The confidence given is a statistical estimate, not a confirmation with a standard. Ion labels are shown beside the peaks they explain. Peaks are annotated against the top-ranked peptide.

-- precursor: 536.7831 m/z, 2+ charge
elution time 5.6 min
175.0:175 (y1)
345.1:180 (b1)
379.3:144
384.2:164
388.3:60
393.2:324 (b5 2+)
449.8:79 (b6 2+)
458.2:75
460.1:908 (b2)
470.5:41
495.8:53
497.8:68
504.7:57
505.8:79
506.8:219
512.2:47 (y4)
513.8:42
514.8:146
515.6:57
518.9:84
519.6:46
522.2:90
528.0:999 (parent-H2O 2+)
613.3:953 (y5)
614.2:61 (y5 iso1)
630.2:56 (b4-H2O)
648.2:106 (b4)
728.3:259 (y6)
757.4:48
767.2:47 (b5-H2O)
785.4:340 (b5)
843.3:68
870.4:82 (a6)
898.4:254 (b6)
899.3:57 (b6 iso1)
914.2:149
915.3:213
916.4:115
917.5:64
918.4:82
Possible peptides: {"(tmt)-DDTSHIR": "confident, 99%"}
PTMs: a TMT 6/10/11-plex tag on the N-terminus; Calculated monoisotopic mass: 1071.5512 Da; Bonds covered: 6 of 6; Observed mass: 1071.552 Da; Stretches of unproven order: none

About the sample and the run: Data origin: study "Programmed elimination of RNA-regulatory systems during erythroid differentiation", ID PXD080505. The study covers Homo sapiens and Mus musculus. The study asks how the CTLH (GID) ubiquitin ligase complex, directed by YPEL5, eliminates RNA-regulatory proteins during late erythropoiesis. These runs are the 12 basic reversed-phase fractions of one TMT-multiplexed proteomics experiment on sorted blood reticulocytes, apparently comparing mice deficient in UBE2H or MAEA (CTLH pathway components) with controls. The sample was digested using trypsin. Ion dissociation was performed by CID. Expect fragment mass errors of up to 0.5 m/z.